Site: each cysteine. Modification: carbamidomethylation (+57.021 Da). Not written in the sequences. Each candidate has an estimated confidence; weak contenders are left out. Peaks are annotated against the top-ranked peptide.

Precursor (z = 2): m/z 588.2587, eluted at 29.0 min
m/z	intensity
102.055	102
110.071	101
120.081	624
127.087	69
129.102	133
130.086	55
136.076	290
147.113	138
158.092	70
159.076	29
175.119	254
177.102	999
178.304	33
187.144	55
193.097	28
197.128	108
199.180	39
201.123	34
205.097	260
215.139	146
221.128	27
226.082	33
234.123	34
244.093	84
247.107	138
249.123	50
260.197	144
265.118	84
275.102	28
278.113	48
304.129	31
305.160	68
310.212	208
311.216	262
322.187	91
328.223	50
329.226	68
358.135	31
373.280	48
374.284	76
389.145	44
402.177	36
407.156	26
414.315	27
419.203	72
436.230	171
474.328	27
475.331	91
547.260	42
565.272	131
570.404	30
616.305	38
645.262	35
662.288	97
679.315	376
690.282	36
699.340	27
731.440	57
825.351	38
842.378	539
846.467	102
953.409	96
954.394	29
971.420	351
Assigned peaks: {"175.119": "y1", "322.187": "y2", "436.230": "y3", "565.272": "y4", "679.315": "y5", "842.378": "y6", "971.420": "y7", "205.097": "b2", "158.092": "y1-NH3", "305.160": "y2-NH3", "419.203": "y3-NH3", "547.260": "y4-H2O", "662.288": "y5-NH3", "825.351": "y6-NH3", "953.409": "y7-H2O", "954.394": "y7-NH3", "177.102": "a2", "226.082": "NE-H2O internal", "244.093": "NE internal", "278.113": "YN internal", "358.135": "NEN internal", "389.145": "EYN-H2O internal", "407.156": "EYN internal", "102.055": "Imm-E", "120.081": "Imm-F", "136.076": "Imm-Y"}
Putative IDs:
* GFEYNENFR: high, 99%
Modified residues: none
Molecular formula: C53H70N14O17
Monoisotopic mass: 1174.5043 Da
Error: -1.3 ppm
Matched intensity: 65%
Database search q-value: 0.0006
Organism: Scylla paramamosain
Neutral mass: 1174.503 Da

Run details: Species sampled: Scylla paramamosain. Proteolysis: trypsin. The measurements used Orbitrap Fusion Lumos as the mass spectrometer and HCD for fragmentation.